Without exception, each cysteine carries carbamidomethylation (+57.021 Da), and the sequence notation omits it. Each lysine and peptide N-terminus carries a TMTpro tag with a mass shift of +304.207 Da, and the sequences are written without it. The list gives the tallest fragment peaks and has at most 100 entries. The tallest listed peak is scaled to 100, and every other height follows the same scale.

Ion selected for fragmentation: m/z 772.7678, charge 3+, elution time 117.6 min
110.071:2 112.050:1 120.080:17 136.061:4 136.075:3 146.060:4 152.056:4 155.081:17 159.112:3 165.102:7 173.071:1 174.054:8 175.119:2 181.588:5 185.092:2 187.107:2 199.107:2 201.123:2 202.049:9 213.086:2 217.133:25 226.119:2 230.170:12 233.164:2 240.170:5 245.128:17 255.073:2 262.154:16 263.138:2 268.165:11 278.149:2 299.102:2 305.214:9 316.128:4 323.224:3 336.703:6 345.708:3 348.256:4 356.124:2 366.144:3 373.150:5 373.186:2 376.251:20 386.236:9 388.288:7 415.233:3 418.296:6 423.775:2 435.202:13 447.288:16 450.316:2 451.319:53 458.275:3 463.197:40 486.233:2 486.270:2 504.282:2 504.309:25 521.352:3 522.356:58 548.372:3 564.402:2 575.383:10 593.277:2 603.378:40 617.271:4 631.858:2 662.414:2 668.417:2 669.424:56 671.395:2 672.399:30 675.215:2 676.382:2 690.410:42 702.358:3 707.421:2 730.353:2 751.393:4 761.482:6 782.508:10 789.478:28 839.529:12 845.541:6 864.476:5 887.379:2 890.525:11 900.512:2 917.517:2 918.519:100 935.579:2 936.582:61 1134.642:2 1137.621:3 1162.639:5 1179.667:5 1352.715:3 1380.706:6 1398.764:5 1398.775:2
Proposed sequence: AAGVSVEPFW[Dioxidation]PGLFAK
Assignment confidence: high
Modified residues: dioxidation on W10; Molecular formula: C98[13C]14H168N20[15N]4O28; Calculated mass: 2315.2811 Da; Mass error: +0.2 ppm; Bond coverage: 14 of 15; Order not shown by the fragments: P8-F9
Labelled peaks: 120.080 = imm(F), 155.081 = internal PG, 159.112 = internal VS-28, 187.107 = internal VS, 217.133 = internal PF-28, 245.128 = internal PF, 268.165 = internal PGL, 305.214 = whole tag, 316.128 = internal W[Dioxidation]P, 348.256 = a1, 366.144 = internal FW[Dioxidation], 373.150 = internal W[Dioxidation]PG, 376.251 = b1, 415.233 = internal PGLF, 447.288 = b2, 451.319 = y1, 463.197 = internal PFW[Dioxidation], 486.233 = internal W[Dioxidation]PGL, 486.270 = internal PGLFA, 504.309 = b3, 522.356 = y2, 575.383 = a4, 603.378 = b4, 617.271 = internal PFW[Dioxidation]PG, 662.414 = a5, 669.424 = y3, 672.399 = b5-18, 690.410 = b5, 730.353 = internal PFW[Dioxidation]PGL, 761.482 = a6, 782.508 = y4, 789.478 = b6, 839.529 = y5, 890.525 = a7, 900.512 = b7-18, 918.519 = b7, 936.582 = y6, 1134.642 = a9, 1137.621 = y7-17, 1162.639 = b9, 1352.715 = a10, 1380.706 = b10, 1398.775 = y9

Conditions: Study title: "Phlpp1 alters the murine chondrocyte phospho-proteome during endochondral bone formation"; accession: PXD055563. Organism: Mus musculus. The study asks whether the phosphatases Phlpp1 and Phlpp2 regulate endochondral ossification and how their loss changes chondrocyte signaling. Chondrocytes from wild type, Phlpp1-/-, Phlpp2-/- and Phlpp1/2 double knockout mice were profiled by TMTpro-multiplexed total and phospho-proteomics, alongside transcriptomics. Sample conditions: material: chondrocytes; extract: phosphopeptide enriched (Fe-NTA); fraction: 08. Enzymatic digestion was performed using trypsin. Instrument of acquisition: Orbitrap Fusion Lumos.